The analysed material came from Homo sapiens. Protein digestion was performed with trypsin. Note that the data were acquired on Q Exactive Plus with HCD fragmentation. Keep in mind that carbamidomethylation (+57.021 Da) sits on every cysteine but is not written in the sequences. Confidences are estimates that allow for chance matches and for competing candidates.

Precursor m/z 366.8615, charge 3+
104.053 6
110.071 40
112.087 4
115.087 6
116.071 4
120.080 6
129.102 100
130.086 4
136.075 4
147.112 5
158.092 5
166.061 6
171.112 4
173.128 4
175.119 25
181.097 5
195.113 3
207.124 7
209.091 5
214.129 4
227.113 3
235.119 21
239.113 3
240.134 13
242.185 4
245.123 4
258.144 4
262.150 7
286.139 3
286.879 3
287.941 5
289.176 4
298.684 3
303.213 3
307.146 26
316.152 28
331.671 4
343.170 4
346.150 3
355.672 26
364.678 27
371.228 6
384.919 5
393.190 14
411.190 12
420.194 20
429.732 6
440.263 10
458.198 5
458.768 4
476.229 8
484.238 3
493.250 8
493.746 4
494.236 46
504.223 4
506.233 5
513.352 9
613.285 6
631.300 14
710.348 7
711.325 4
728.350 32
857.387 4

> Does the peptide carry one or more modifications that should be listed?
No, nothing to report.

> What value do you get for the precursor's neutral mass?
Evaluating 3 × (m/z − 1.00728) gives 1097.563 Da.

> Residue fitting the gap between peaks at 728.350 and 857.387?
Observed difference: 129.037. Matching residue: glutamate (E). Residue mass: 129.043.

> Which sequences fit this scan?
LKEPHTMSR
Chance of being right: 99%

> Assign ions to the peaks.
immonium M 104.053 | immonium H 110.071 | immonium R-NH3 112.087 | y1-NH3 158.092 | y1 175.119 | int PH-CO 207.124 | int PH 235.119 | int HT 239.113 | int KE-H2O 240.134 | b2 242.185 | y2-NH3 245.123 | int KE 258.144 | y2 262.150 | y5-H2O 2+ 307.146 | y5 2+ 316.152 | y6-H2O 2+ 355.672 | y6 2+ 364.678 | b3 371.228 | y3 393.190 | y7-H2O 2+ 420.194 | y4-H2O 476.229 | y8-H2O 2+ 484.238 | y8 2+ 493.250 | y4 494.236 | y5-H2O 613.285 | y5 631.300 | y6-NH3 711.325 | y6 728.350 | y7 857.387

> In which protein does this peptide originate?
Lysophospholipase D GDPD1 (GDPD1, Q8N9F7), residues 238 to 246.

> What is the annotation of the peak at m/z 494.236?
Peak at m/z 494.236, assigned y4: the last 4 residues (TMSR), charge 1+.

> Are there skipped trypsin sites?
It contains 1, located after K2.

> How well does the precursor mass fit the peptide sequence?
Expected m/z 366.8623; deviation -2.3 ppm.